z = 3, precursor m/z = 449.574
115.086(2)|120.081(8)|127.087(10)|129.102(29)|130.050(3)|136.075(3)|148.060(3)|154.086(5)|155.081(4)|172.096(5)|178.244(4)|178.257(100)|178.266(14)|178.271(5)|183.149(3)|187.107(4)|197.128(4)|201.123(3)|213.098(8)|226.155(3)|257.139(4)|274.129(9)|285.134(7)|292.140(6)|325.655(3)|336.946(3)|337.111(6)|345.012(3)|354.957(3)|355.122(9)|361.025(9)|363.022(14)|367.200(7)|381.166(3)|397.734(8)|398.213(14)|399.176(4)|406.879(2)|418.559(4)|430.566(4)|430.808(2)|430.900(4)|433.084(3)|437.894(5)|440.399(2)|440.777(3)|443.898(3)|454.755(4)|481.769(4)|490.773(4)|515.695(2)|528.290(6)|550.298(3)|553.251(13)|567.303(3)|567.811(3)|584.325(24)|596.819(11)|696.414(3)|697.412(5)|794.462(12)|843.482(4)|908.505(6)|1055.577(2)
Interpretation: GPHFNPLSRKHG
Assignment confidence: confident
Modifications: none; Bonds covered: 8 of 11; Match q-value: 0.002; Organism: Homo sapiens; Neutral mass: 1345.700 Da
Fragment ions:
- 213.098: y2 +HG
- 584.325: y5 +SRK
- 697.412: y6 +L
- 794.462: y7 +P
- 397.734: y7^2
- 908.505: y8 +N
- 454.755: y8^2
- 1055.577: y9 +F
- 528.290: y9^2
- 596.819: y10^2 +H
- 398.213: y10^3
- 430.566: y11^3 +P
- 155.081: b2 +GP
- 292.140: b3 +H
- 553.251: b5 +FN
- 325.655: b6^2 +P
- 567.811: b10^2
- 567.303: y5-17
- 274.129: b3-18
- 127.087: a2
- 443.898: p-17^3
- 399.176: internal-HFN
- 120.081: imm F
- 430.900: y11^3 13C

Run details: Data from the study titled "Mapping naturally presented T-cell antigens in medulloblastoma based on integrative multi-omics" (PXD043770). This sample is of Homo sapiens origin. The sample: material: brain tumor tissue; clinical group: medulloblastoma; extract: HLA class II immunoprecipitation (Tü39 and L243). Protease digestion: not performed. The instrument in this experiment was Orbitrap Fusion Lumos; ions were fragmented by HCD.